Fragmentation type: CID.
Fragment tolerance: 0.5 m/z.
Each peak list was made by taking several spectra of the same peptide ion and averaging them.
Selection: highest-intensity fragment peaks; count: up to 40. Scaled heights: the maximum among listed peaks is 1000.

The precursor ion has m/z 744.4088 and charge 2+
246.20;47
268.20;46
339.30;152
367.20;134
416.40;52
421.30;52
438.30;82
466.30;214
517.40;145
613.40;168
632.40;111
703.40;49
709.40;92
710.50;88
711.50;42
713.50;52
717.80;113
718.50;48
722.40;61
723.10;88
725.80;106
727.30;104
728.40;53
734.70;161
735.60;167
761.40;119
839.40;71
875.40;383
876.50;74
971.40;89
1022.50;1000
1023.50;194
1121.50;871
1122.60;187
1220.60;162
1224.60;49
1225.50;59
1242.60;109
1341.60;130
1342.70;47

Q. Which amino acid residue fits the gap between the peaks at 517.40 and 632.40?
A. Between the peaks lies a gap of 115.00, matching aspartate (D), for which the residue mass is 115.03.

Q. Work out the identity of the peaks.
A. 246.20 is y2; 416.40 is y4; 517.40 is y5; 632.40 is y6; 761.40 is y7; 875.40 is y8; 1022.50 is y9; 1121.50 is y10; 1220.60 is y11; 268.20 is b3; 367.20 is b4; 466.30 is b5; 613.40 is b6; 727.30 is b7; 971.40 is b9; 1242.60 is b12; 1341.60 is b13; 709.40 is b7-H2O; 839.40 is b8-NH3; 1224.60 is b12-H2O; 1225.50 is b12-NH3; 339.30 is a4; 438.30 is a5 or y8++; 735.60 is precursor-H2O++; 728.40 is b7 isotope; 876.50 is y8 isotope; 1023.50 is y9 isotope; 1122.60 is y10 isotope; 1342.70 is b13 isotope

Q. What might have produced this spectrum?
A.
- GPLVVFNEDTGIVK	firm

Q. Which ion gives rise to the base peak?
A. Ion y9 is the peak at m/z 1022.50: the last 9 residues (FNEDTGIVK), charge 1+.

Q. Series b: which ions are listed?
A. b3, b4, b5, b6, b7, b9, b12 and b13.